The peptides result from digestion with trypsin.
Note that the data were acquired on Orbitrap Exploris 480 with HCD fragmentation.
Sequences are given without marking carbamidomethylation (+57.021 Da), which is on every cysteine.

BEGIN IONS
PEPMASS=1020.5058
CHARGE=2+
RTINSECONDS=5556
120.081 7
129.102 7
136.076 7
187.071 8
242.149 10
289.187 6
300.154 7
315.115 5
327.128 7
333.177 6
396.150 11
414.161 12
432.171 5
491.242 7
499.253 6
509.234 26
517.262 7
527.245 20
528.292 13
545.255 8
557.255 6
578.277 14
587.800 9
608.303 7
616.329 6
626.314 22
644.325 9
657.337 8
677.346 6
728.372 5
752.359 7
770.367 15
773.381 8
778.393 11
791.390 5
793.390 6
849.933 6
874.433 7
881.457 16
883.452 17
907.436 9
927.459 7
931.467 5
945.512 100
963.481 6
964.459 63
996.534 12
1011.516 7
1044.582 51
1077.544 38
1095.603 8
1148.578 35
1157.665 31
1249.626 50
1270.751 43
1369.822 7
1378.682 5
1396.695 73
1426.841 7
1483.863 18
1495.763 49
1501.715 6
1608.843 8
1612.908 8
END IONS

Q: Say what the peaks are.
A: imm. F = 120.081; y1-H2O = 129.102; b2 = 187.071; internal AIG = 242.149; internal IGE = 300.154; b4-H2O = 327.128; y3 = 333.177; b5-H2O = 414.161; b5 = 432.171; y5 = 491.242; a6 = 517.262; b6-H2O = 527.245; b6 = 545.255; y6 = 578.277; a7 = 616.329; b7-H2O = 626.314; b7 = 644.325; y7 = 677.346; b8-H2O = 773.381; y8 = 778.393; b8 = 791.390; b9-H2O = 874.433; y9 = 907.436; b10 = 963.481; y10 = 964.459; y11 = 1077.544; y12 = 1148.578; y13 = 1249.626; y14-H2O = 1378.682; y14 = 1396.695; y15 = 1495.763; y16 = 1608.843

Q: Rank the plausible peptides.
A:
1. EGTGSIVFTAIGETVSSAGEK (0.99)

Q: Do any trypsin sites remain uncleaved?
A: There are none.

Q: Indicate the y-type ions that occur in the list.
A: y3, y5, y6, y7, y8, y9, y10, y11, y12, y13, y14, y15 and y16.

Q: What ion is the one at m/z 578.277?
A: The ion at m/z 578.277 is y6, corresponding to the last 6 residues (SSAGEK), charge 1+.

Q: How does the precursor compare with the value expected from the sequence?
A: Calc. m/z 1020.5102, error -4.3 ppm.